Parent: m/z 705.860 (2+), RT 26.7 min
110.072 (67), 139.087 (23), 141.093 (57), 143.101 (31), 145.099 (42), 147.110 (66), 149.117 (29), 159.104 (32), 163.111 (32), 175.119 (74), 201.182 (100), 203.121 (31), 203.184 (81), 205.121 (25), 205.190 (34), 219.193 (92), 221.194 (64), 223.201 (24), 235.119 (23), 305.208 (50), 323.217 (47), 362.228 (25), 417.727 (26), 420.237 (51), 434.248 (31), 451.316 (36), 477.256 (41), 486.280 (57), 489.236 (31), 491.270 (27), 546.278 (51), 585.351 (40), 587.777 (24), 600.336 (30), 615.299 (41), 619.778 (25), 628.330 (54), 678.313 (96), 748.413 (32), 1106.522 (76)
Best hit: [iTRAQ8plex]-TQWASETQR, 35%
Peaks accounted for:
110.072 67 unassigned
139.087 23 unassigned
141.093 57 unassigned
143.101 31 unassigned
145.099 42 unassigned
147.110 66 unassigned
149.117 29 unassigned
159.104 32 unassigned
163.111 32 unassigned
175.119 74 y1
201.182 100 unassigned
203.121 31 unassigned
203.184 81 unassigned
205.121 25 unassigned
205.190 34 unassigned
219.193 92 unassigned
221.194 64 unassigned
223.201 24 unassigned
235.119 23 unassigned
305.208 50 unassigned
323.217 47 unassigned
362.228 25 unassigned
417.727 26 unassigned
420.237 51 unassigned
434.248 31 unassigned
451.316 36 unassigned
477.256 41 unassigned
486.280 57 unassigned
489.236 31 unassigned
491.270 27 unassigned
546.278 51 unassigned
585.351 40 unassigned
587.777 24 unassigned
600.336 30 unassigned
615.299 41 unassigned
619.778 25 unassigned
628.330 54 unassigned
678.313 96 unassigned
748.413 32 unassigned
1106.522 76 unassigned

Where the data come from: This sample is of Penaeus vannamei origin. Sample details: material: hepatopancreas; treatment: white spot syndrome virus infection; time: 12 h post infection. Proteins were proteolysed with trypsin. Measurements were performed with Q Exactive HF as the instrument.